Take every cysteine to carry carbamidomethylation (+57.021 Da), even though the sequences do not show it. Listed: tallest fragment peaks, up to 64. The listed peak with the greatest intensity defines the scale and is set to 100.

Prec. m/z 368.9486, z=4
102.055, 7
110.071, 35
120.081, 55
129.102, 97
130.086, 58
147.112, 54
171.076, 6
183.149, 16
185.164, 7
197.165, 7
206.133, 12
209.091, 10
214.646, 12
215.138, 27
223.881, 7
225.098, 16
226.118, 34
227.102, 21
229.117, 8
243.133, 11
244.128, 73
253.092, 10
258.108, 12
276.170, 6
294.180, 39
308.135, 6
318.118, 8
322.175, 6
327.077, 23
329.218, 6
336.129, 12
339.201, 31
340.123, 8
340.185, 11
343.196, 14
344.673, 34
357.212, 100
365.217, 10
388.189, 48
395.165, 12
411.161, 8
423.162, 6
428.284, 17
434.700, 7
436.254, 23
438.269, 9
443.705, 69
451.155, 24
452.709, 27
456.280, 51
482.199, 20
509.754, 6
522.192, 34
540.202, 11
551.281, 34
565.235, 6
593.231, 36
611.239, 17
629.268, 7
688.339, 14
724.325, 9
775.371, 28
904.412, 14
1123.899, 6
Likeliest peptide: KDLVIESHDAAFK (confident)
PTMs: none
Chemical formula: C66H105N17O21
Monoisotopic mass: 1471.7671 Da
Precursor mass error: -1.2 ppm
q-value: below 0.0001
Observed mass: 1471.765 Da
Order not fixed by the main ion series: K1-D2
Identified fragments:
102.055, 7 imm. E
110.071, 35 imm. H
120.081, 55 imm. F
129.102, 97 y1-H2O
130.086, 58 y1-NH3
147.112, 54 y1
171.076, 6 n/a
183.149, 16 n/a
185.164, 7 n/a
197.165, 7 n/a
206.133, 12 n/a
209.091, 10 n/a
214.646, 12 n/a
215.138, 27 IE-CO internal
223.881, 7 n/a
225.098, 16 SH internal
226.118, 34 b2-H2O
227.102, 21 b2-NH3
229.117, 8 DL internal
243.133, 11 IE internal
244.128, 73 b2
253.092, 10 HD internal
258.108, 12 DAA internal
276.170, 6 y2-H2O
294.180, 39 y2
308.135, 6 n/a
318.118, 8 n/a
322.175, 6 n/a
327.077, 23 n/a
329.218, 6 a3
336.129, 12 n/a
339.201, 31 b3-H2O
340.123, 8 SHD internal
340.185, 11 b3-NH3
343.196, 14 n/a
344.673, 34 y6^2
357.212, 100 b3
365.217, 10 y3
388.189, 48 y7^2
395.165, 12 HDAA internal
411.161, 8 SHDA internal
423.162, 6 n/a
428.284, 17 a4
434.700, 7 n/a
436.254, 23 y4
438.269, 9 b4-H2O
443.705, 69 y8-H2O^2
451.155, 24 n/a
452.709, 27 y8^2
456.280, 51 b4
482.199, 20 n/a
509.754, 6 n/a
522.192, 34 n/a
540.202, 11 n/a
551.281, 34 y5
565.235, 6 n/a
593.231, 36 n/a
611.239, 17 n/a
629.268, 7 n/a
688.339, 14 y6
724.325, 9 n/a
775.371, 28 y7
904.412, 14 y8
1123.899, 6 n/a

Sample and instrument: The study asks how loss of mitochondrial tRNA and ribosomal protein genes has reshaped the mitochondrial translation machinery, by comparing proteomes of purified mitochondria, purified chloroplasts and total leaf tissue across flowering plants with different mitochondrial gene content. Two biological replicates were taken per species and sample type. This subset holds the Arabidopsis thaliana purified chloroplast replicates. Conditions of this sample: organism: Arabidopsis thaliana; strain: Col-0; material: purified chloroplasts from rosette leaves; time: about 9 weeks after sowing; medium: potting mix, short day (10 h light); extract: PreOmics iST lysis, S-trap tryptic digest. The digest was prepared with trypsin. Setup: Q Exactive HF, HCD.